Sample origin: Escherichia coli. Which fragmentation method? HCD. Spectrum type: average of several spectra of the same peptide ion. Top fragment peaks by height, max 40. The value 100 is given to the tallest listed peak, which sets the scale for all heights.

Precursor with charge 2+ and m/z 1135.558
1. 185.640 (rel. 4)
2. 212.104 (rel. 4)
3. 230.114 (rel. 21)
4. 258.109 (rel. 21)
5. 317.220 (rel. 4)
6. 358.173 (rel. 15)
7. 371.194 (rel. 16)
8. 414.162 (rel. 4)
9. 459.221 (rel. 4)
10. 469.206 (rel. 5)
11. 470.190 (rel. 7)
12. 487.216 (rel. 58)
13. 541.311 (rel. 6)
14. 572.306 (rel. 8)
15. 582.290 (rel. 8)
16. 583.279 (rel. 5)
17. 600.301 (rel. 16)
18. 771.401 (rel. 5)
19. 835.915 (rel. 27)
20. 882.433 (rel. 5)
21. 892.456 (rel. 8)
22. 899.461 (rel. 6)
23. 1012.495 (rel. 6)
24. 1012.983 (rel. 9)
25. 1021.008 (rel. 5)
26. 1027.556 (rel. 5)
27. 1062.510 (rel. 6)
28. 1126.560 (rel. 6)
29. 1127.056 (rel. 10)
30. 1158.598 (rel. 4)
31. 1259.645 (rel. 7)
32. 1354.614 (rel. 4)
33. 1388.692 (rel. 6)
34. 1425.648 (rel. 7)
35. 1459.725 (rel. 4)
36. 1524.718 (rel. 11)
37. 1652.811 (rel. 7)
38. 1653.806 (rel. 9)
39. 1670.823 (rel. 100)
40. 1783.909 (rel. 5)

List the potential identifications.
1. TQQEIPNAETMKQTESHAVK - 99%

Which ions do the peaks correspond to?
212.104 (b2-H2O), 230.114 (b2), 258.109 (internal QE), 317.220 (y3), 358.173 (b3), 371.194 (internal QEI), 459.221 (a4), 469.206 (b4-H2O), 470.190 (b4-NH3), 487.216 (b4), 541.311 (y5), 572.306 (a5), 582.290 (b5-H2O), 583.279 (b5-NH3), 600.301 (b5), 771.401 (y7), 835.915 (y15^2), 882.433 (b8), 892.456 (y16^2), 899.461 (y8), 1012.495 (y18-NH3^2), 1012.983 (b18^2), 1021.008 (y18^2), 1027.556 (y9), 1062.510 (b19^2), 1126.560 (precursor-H2O^2), 1127.056 (precursor-NH3^2), 1158.598 (y10), 1259.645 (y11), 1388.692 (y12), 1459.725 (y13), 1652.811 (y15-H2O), 1653.806 (y15-NH3), 1670.823 (y15), 1783.909 (y16)

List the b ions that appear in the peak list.
b2, b3, b4, b5, b8, b18 and b19.